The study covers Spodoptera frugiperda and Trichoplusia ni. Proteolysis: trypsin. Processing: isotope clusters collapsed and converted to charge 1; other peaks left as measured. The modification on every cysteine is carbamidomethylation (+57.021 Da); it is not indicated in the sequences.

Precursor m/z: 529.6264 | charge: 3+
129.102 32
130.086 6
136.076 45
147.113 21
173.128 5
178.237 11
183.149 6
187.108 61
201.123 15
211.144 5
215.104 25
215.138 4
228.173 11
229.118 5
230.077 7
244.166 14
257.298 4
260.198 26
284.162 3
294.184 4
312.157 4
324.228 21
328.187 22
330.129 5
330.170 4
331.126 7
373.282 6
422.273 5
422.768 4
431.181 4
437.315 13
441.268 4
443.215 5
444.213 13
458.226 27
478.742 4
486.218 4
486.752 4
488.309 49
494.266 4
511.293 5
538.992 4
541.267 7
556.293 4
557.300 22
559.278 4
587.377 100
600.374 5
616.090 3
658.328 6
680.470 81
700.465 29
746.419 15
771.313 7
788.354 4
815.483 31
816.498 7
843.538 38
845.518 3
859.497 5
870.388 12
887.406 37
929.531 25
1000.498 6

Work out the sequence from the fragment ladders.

The 3+ precursor at m/z 529.6264 corresponds to a neutral mass of 1585.857 Da.

y ladder, read from the C-terminal end, beginning with water plus a proton (19.018):
y1 147.113: +128.095 = K
y2 260.198: +113.085 = L/I
y3 373.282: +113.084 = L/I
y4 488.309: +115.027 = D
y5 587.377: +99.068 = V
y6 700.465: +113.088 = L/I
y7 815.483: +115.018 = D
y8 929.531: +114.048 = N
Remainder from the last y ion to MH+: 657.33 = a gap of unknown composition

b fragments, read from the N-terminus, starting with one proton (1.007):
b2 228.173: +227.166 = perhaps K + V (order unknown)
b4 458.226: +230.053 = a gap consistent with D + D
b5 557.300: +99.074 = V
b ion 887.406: +330.106 = a gap of unknown composition
b ion 1000.498: +113.092 = L/I

Joining the ladders at b 557.300 and y 929.531: 101.04 = T

From these steps alone: [227.166 Da][230.053 Da]VTNDLVDLLK. L stands for leucine or isoleucine, which have the same mass.

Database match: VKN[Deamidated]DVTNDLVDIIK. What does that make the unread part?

VK weighs 227.163, for the gap of 227.166.
N[Deamidated]D weighs 230.054, for the gap of 230.053.
The peptide's calculated mass is 1585.856 Da.

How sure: 0.95
Fragment annotation:
* 129.10 = y1-H2O+
* 130.09 = y1-NH3+
* 147.11 = y1+
* 173.13 = internal VT-CO
* 187.11 = internal DV-CO
* 201.12 = internal VT
* 211.14 = b2-NH3+
* 215.10 = internal DV
* 228.17 = b2+
* 229.12 = internal DL
* 230.08 = internal ND
* 260.20 = y2+
* 328.19 = internal DLV
* 330.13 = internal N[Deamidated]DV
* 331.13 = internal TND
* 373.28 = y3+
* 431.18 = internal N[Deamidated]DVT
* 443.22 = internal DLVD
* 444.21 = b8++
* 458.23 = b4+
* 488.31 = y4+
* 557.30 = b5+
* 587.38 = y5+
* 700.47 = y6+
* 815.48 = y7+
* 870.39 = b8-NH3+
* 887.41 = b8+
* 929.53 = y8+
* 1000.50 = b9+